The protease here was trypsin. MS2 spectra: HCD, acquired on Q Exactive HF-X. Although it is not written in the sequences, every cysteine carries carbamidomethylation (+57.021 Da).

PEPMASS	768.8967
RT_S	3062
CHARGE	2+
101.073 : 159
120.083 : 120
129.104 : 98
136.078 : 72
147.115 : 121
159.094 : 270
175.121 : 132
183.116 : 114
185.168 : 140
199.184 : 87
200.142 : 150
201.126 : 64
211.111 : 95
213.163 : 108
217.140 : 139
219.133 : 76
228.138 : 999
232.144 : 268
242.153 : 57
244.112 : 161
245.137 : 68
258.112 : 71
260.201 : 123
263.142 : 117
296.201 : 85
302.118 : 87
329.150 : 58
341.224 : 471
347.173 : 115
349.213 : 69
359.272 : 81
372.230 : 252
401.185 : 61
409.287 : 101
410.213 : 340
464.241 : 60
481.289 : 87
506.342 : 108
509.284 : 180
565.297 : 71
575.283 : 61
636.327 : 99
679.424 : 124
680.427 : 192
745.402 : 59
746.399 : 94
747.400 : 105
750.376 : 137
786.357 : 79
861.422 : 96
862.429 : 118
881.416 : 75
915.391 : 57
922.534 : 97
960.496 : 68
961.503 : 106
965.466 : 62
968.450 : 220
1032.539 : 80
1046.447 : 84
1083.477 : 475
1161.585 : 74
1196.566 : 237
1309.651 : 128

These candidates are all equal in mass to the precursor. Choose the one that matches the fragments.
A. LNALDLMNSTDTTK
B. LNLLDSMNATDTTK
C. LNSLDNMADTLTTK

The answer is B. Compare the matched b and y ions: 5 for A, 12 for B and 4 for C.

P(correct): 0.99
Ions assigned: [(129.104, "y1-18"), (147.115, "y1"), (200.142, "a2"), (211.111, "b2-17"), (228.138, "b2"), (341.224, "b3"), (349.213, "y3"), (464.241, "y4"), (565.297, "y5"), (636.327, "y6"), (750.376, "y7"), (881.416, "y8"), (968.450, "y9"), (1083.477, "y10"), (1196.566, "y11"), (1309.651, "y12")]